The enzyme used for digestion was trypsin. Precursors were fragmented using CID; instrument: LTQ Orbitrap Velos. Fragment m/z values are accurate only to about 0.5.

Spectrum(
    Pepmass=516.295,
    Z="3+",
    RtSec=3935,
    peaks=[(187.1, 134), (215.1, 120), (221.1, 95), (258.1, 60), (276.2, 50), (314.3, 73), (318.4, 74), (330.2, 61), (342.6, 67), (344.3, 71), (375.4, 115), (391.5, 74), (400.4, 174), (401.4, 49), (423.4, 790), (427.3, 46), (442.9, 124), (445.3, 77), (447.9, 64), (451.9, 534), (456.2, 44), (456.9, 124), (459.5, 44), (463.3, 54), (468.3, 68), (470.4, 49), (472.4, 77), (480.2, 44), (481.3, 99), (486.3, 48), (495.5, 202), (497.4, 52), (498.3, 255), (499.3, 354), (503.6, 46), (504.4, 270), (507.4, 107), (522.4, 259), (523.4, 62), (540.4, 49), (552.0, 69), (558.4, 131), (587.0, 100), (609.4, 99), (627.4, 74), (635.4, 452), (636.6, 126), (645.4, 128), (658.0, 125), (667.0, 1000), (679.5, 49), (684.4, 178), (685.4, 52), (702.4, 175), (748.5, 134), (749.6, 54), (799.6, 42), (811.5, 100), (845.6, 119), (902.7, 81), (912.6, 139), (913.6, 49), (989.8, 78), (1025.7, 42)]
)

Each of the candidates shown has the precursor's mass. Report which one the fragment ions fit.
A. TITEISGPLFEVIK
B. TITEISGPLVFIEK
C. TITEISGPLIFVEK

The answer is C.

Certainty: very high
Matched peaks: {"y2": 276.2, "y3": 375.4, "y4": 522.4, "y5": 635.4, "y5(2+)": 318.4, "y6": 748.5, "y7": 845.6, "y7(2+)": 423.4, "y8": 902.7, "y8(2+)": 451.9, "y9": 989.8, "y9(2+)": 495.5, "y10(2+)": 552.0, "y12(2+)": 667.0, "b2": 215.1, "b4": 445.3, "b5": 558.4, "b6": 645.4, "b7": 702.4, "b8": 799.6, "b8(2+)": 400.4, "b9": 912.6, "b9(2+)": 456.9, "b10": 1025.7, "b11(2+)": 587.0, "y2-H2O": 258.1, "y8-H2O(2+)": 442.9, "y12-H2O(2+)": 658.0, "b4-H2O": 427.3, "b5-H2O": 540.4, "b7-H2O": 684.4, "b9-H2O(2+)": 447.9, "b10-H2O(2+) or y4-H2O": 504.4, "y4 13C": 523.4, "b7-H2O 13C": 685.4, "y6 13C": 749.6, "b9 13C": 913.6}